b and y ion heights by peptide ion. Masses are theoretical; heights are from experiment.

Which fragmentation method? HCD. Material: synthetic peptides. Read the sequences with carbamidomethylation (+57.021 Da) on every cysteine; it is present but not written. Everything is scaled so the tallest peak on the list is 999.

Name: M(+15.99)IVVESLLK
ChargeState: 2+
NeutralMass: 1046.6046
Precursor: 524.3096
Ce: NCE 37
M/Z,rel_int,Annotation
787.492,999,y7
688.424,859,y6
261.127,649,b2
260.197,609,y2
460.313,559,y4
147.113,529,y1
589.356,519,y5
360.195,500,b3
373.281,220,y3
900.576,100,y8
459.264,40,b4
588.306,20,b5
675.338,20,b6

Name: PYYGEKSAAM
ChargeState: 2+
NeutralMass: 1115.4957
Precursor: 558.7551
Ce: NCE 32
M/Z,rel_int,Annotation
261.123,999,b2
856.387,929,y8
693.324,539,y7
150.058,490,y1
1019.450,420,y9
636.302,410,y6
221.095,280,y2
507.260,240,y5
610.251,180,b5
424.187,140,b3
967.452,120,b9
738.346,100,b6
896.415,90,b8
413.193,50,b7²⁺
448.711,50,b8²⁺
481.208,40,b4
825.378,40,b7
379.165,30,y4
484.230,30,b9²⁺

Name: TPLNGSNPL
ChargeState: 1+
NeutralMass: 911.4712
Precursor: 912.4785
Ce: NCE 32
M/Z,rel_int,Annotation
229.155,999,y2
684.331,699,b7
426.235,500,b4
312.192,340,b3
483.256,280,b5
570.288,270,b6
199.108,250,b2
343.198,220,y3
811.431,130,y8
601.294,110,y6
714.378,30,y7

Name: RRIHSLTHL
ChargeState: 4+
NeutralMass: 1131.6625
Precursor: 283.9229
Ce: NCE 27
M/Z,rel_int,Annotation
282.180,999,b4²⁺
370.208,709,y3
269.161,599,y2
325.696,470,b5²⁺
188.456,360,b4³⁺
382.238,360,b6²⁺
132.102,320,y1
432.762,320,b7²⁺
426.294,220,b3
157.108,210,b2²⁺
326.194,170,y8³⁺
483.293,120,y4
217.466,110,b5³⁺
313.210,100,b2
570.325,80,y5
213.650,70,b3²⁺
334.530,40,b8³⁺